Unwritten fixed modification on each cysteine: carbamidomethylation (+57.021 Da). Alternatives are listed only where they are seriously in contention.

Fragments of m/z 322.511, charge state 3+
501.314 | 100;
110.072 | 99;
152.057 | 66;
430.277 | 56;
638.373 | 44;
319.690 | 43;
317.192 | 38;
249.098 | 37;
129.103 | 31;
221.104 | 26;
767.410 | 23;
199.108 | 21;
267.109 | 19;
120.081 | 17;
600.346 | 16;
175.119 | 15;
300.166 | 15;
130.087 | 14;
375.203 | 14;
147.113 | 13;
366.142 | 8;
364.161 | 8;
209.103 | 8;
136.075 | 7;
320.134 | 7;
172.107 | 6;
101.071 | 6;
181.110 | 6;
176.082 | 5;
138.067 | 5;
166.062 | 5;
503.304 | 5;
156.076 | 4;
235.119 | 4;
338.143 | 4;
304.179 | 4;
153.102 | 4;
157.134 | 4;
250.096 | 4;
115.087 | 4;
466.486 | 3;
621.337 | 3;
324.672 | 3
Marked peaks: 317.192: y2 +QR(+14.02), 430.277: y3 +L, 501.314: y4 +A, 638.373: y5 +H, 319.690: y5++, 767.410: y6 +E, 199.108: b2 +TP, 172.107: y1-NH3, 300.166: y2-NH3, 375.203: y6-H2O++, 181.110: int. HA-CO, 209.103: int. HA, 249.098: int. EH-H2O, 267.109: int. EH, 320.134: int. EHA-H2O, 338.143: int. EHA, 364.161: int. PEH, 101.071: immonium Q, 110.072: immonium H
Ranked matches:
1. TPEHALQR(+14.02) 0.80
Precursor neutral mass: 964.511 Da

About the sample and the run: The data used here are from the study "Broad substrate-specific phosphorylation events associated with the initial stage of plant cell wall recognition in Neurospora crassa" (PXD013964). Biological source: Neurospora crassa. Sample details: strain: FGSC 2489; genotype: wild type; medium: Vogel's salts, pre-grown on 2% sucrose; treatment: glucomannodextrins; dose: 2 mM; time: 2 minute. Proteins were cut into peptides with trypsin. MS instrument: Q Exactive.